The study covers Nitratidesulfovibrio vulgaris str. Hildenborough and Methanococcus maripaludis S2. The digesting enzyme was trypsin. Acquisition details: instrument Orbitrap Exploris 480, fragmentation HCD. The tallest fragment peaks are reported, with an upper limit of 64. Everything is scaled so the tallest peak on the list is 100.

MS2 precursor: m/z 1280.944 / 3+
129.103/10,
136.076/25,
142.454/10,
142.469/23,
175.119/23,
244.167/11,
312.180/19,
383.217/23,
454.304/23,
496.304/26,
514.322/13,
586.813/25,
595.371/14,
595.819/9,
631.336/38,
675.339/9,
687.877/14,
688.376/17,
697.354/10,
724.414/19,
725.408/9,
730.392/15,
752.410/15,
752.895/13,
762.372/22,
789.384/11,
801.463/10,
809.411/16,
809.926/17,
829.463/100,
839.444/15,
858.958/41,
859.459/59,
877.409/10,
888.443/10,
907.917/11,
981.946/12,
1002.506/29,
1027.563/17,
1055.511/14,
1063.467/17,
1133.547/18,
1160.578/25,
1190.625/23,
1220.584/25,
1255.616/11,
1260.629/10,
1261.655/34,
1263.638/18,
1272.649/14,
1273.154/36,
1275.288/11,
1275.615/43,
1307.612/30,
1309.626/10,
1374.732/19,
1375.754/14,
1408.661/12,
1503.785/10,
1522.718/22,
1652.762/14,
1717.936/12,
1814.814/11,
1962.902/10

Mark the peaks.
y1 = 175.119; y2 = 312.180; y3 = 383.217; y4 = 496.304; y5 = 595.371; y6 = 724.414; y7 = 839.444; y8 = 1002.506; y9 = 1133.547; y10 = 1220.584; y11 = 1307.612; y12 = 1408.661; y13 = 1522.718; y15 = 1814.814; y15^2 = 907.917; b4 = 514.322; b6 = 730.392; b7 = 829.463; b9 = 1027.563; b10 = 1190.625; b10^2 = 595.819; b11 = 1261.655; b11^2 = 631.336; b12 = 1374.732; b12^2 = 687.877; b13 = 1503.785; b13^2 = 752.410; b14^2 = 809.411; b15^2 = 858.958; b10-H2O^2 = 586.813; p-NH3^3 = 1275.288; int. PTYAIE = 675.339; imm(Y) = 136.076; b12^2 13C = 688.376; b15^2 13C = 859.459; p-NH3^3 13C = 1275.615

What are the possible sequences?
#1 RIMISEVPTYAIENVYFYENTSSMYDEVLAHR | 0.90